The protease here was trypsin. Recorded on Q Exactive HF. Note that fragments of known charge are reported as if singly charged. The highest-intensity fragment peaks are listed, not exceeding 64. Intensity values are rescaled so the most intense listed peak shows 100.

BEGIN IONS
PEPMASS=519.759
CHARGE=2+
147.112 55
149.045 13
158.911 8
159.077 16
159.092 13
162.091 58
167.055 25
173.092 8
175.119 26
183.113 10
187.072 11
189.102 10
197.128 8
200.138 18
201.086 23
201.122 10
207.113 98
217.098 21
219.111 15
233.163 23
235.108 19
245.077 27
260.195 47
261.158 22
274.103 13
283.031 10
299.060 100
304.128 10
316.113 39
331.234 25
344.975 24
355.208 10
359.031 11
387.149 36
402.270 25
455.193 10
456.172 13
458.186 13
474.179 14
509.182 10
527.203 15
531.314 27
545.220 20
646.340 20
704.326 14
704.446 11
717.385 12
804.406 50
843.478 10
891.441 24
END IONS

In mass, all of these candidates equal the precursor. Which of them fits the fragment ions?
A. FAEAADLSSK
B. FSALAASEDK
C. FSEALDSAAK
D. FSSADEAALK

Final answer: D, FSSADEAALK. Matched b and y ions stand at 3 for A, 4 for B, 4 for C and 10 for D.

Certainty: high
Peaks accounted for: 147.112 y1 | 207.113 a2 | 217.098 b2-H2O | 235.108 b2 | 260.195 y2 | 274.103 internal-SAD | 304.128 b3-H2O | 316.113 internal-ADE | 331.234 y3 | 387.149 internal-ADEA | 402.270 y4 | 531.314 y5 | 646.340 y6 | 717.385 y7 | 804.406 y8 | 891.441 y9